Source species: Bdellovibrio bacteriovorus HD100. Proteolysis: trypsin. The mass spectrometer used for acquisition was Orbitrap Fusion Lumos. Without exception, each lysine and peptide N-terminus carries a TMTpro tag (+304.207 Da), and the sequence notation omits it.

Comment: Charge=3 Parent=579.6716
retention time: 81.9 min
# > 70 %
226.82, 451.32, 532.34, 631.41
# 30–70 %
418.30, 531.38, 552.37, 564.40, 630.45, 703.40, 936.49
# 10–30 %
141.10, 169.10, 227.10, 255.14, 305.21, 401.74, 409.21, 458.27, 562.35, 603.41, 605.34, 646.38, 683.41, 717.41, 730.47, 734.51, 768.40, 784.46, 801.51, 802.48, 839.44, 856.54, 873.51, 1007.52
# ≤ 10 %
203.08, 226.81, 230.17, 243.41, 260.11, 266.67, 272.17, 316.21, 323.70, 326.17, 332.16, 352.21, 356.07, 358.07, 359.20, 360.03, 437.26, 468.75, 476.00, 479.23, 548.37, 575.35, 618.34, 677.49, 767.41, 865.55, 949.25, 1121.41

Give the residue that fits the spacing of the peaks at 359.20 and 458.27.
The interval measures 99.07 and matches valine (V), residue mass 99.07.

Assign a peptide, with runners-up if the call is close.
INVVAPAYFVSPR
Assignment confidence: confident, 99%
Runners-up: -

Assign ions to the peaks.
- y2, 272.17
- y3, 359.20
- y4, 458.27
- y5, 605.34
- y6, 768.40
- y7, 839.44
- y8, 936.49
- y8²⁺, 468.75
- y9, 1007.52
- b1, 418.30
- b2, 532.34
- b3, 631.41
- b4, 730.47
- b5, 801.51
- y2-NH3, 255.14
- a3, 603.41
- internal PAY, 332.16
- internal PAYF, 479.23
- whole tag, 305.21
Apparently also in the isolation window: ILVPEVTMTK, 3+, precursor 580.36. Ions: y1 451.32, b2 531.38, y2 552.37, b3 630.45, y3 683.41, y4 784.46, b5 856.54